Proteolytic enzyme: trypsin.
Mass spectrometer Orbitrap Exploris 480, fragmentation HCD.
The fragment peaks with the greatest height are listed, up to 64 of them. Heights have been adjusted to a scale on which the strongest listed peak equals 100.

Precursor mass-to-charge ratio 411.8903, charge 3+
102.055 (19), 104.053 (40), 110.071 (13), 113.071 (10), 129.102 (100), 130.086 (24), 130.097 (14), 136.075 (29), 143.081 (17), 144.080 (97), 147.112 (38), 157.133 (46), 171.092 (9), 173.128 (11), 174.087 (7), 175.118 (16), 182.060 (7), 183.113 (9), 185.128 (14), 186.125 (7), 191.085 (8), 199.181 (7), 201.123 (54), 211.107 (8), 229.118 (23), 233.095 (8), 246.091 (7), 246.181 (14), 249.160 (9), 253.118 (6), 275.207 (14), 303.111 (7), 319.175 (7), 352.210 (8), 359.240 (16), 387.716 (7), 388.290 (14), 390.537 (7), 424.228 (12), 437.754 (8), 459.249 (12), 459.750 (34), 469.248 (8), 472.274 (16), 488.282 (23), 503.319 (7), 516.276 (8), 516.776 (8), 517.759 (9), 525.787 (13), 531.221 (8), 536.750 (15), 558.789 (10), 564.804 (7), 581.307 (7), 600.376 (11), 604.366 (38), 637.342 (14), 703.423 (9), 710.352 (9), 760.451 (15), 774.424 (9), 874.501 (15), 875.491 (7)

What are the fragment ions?
  102.06 imm(E)
  104.05 imm(M)
  129.10 y1-H2O
  130.09 y1-NH3
  147.11 y1
  201.12 a2
  211.11 b2-H2O
  229.12 b2
  275.21 y2
  303.11 int MNG
  388.29 y3
  437.75 y8++
  503.32 y4
  531.22 b5
  558.79 y10-H2O++
  604.37 y5
  703.42 y6
  760.45 y7
  874.50 y8

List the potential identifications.
* VEMNGVTDIKK, 99%

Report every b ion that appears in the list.
b2 and b5.

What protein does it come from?
Uncharacterized protein (DW011_16670, A0A415LY03, Bacteroides thetaiotaomicron), residues 15 to 25.

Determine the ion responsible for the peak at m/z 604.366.
What appears at m/z 604.366 is y5, namely the last 5 residues (TDIKK), charge 1+.

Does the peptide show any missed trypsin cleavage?
Missed cleavages: 1; C-terminal to K10.